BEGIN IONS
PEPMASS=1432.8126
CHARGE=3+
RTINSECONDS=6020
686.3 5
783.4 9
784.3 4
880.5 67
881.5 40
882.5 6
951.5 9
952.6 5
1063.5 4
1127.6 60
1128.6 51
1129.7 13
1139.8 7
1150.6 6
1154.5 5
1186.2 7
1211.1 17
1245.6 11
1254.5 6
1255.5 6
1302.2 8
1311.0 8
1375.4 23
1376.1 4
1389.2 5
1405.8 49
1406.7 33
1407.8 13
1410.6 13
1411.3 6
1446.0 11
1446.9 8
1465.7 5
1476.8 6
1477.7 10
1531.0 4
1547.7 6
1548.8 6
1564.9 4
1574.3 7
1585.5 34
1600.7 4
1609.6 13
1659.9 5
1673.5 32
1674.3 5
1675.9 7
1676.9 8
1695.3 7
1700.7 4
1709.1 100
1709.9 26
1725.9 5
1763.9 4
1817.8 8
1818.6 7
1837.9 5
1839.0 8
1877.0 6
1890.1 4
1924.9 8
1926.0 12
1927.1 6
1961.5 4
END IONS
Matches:
  (+229.16)-YRLPPGVDPAAVTSALSPEGVLSIQ(+0.98)AAPASAQAPPPAAAK(+229.16)	speculative
  (+229.16)-YR(+0.98)LPPGVDPAAVTSALSPEGVLSIQAAPASAQAPPPAAAK(+229.16)	speculative
Ions assigned, taking the likeliest candidate: {"b33++": 1709.1, "y7+": 880.5, "b8+": 1127.6, "b8+ iso1": 1128.6, "y13+": 1405.8, "y7+ iso1": 881.5, "y32++": 1585.5, "y13+ iso1": 1406.7, "b32++": 1673.5, "b25++": 1375.4, "b22++": 1211.1, "b26++": 1410.6, "b31++": 1609.6, "b38++": 1926.0, "b23-NH3++ or b23-H2O++": 1245.6, "b27++": 1446.0, "y8+": 951.5, "y6+": 783.4, "b17+": 1924.9, "y16+": 1676.9, "b30++": 1574.3, "y14+": 1476.8, "y10+": 1150.6, "b13-H2O+": 1548.8, "y18+": 1877.0, "y15+": 1547.7, "y16-NH3+": 1659.9, "y8+ iso1": 952.6, "b16+": 1837.9, "y5+": 686.3, "y6+ iso1": 784.3, "b30-H2O++": 1564.9, "b37++": 1890.1}

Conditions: Sampled organism(s): Homo sapiens. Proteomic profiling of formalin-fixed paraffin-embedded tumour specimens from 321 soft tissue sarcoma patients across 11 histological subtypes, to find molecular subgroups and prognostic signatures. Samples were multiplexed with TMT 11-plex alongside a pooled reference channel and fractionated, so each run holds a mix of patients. Recorded for this sample: material: formalin-fixed paraffin-embedded tumour tissue; clinical group: soft tissue sarcoma; mixed: 10 sarcoma patient samples plus pooled reference; fraction: high-pH fraction 05. Cleavage enzyme: trypsin. Fragmentation was carried out by CID, with Orbitrap Fusion Lumos as the instrument. Low-resolution MS/MS; allow 0.5 m/z on fragment masses.